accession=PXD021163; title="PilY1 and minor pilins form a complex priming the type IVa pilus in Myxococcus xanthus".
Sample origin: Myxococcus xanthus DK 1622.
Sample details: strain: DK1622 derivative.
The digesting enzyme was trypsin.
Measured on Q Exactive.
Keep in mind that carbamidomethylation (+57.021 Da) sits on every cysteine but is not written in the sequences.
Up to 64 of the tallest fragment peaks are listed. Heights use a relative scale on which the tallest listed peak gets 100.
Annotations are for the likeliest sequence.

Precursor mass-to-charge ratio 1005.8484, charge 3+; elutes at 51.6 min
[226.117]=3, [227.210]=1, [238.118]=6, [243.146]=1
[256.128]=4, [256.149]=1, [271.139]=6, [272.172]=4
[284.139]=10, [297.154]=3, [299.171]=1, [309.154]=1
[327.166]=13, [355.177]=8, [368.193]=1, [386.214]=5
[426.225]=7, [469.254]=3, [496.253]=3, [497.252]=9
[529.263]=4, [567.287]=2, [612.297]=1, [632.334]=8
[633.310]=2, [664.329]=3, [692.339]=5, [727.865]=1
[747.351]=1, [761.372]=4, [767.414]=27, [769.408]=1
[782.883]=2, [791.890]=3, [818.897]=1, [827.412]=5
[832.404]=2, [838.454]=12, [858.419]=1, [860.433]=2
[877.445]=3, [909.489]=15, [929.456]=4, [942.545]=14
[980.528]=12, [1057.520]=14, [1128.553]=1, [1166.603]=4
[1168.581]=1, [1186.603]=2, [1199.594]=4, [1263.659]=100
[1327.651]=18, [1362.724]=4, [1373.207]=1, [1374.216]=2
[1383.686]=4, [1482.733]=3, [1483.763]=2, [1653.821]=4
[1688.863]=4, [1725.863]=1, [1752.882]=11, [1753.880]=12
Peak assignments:
int. QP 226.117
int. PSA-H2O 238.118
a3 243.146
int. PSA 256.128
b3 271.139
y2 272.172
int. PW 284.139
int. AQP 297.154
int. PSAA 327.166
int. PWA 355.177
b4 368.193
b6 496.253
int. PWAAA 497.252
b12 2+ 529.263
b7 567.287
y12 2+ 632.334
y7 767.414
b18-H2O 2+ 782.883
b18 2+ 791.890
b19-NH3 2+ 818.897
b19 2+ 827.412
y8 838.454
y9 909.489
b10 929.456
y10 980.528
b12 1057.520
b13 1128.553
y11 1166.603
b14 1199.594
y12 1263.659
b15 1327.651
y13 1362.724
y29 2+ 1373.207
b19 1653.821
y17 1688.863
b20 1752.882
b20 isotope 1753.880
Candidate: AAQPGAAPHQAGAAQPSAAVPWAAAPQQAAPR [0.99]
Modifications: none; Theoretical neutral mass: 3014.5223 Da; Explained intensity: 82%; Backbone bonds with an ion: 18 of 31; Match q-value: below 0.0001; From protein: RDD domain-containing protein (MXAN_1131, Q1DD82); Taxon: Myxococcus xanthus; Observed mass: 3014.523 Da; Order not shown by the fragments: A1-Q3, G5-A6, P8-Q10, A11-G12, P16-A18, P26-A30, P31-R32